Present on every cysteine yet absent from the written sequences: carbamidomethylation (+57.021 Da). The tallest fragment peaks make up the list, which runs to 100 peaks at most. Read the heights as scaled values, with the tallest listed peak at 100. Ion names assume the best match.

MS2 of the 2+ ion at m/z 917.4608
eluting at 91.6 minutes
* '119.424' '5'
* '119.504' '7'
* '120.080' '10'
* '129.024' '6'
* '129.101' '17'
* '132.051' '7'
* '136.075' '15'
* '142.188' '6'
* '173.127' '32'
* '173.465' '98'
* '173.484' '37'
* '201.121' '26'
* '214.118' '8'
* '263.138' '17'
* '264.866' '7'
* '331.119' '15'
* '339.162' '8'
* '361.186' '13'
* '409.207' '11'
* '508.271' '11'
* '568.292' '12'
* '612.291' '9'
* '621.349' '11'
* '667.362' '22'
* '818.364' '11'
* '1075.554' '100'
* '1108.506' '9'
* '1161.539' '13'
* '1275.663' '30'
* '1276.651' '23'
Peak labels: y9+ (1075.55), a2+ (173.13), y11+ (1275.66), b2+ (201.12), internal PVEELV (667.36), y1-H2O+ (129.10), internal GGES (331.12), internal PVEEL (568.29), y3+ (409.21), y5+ (621.35), y4+ (508.27), imm. F (120.08)
Top candidate: SLDGGESLPVEELVFDK (90%)
Share of listed intensity explained: 50%
Precursor neutral mass: 1832.907 Da

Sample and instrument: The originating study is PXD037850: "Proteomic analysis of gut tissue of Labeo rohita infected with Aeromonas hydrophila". Sample source (organism): Labeo rohita. Conditions of this sample: material: intestine tissue; treatment: vehicle (PBS injection); time: 48 hours post infection. Peptides were generated by digestion with trypsin. These are HCD spectra acquired on Orbitrap Fusion.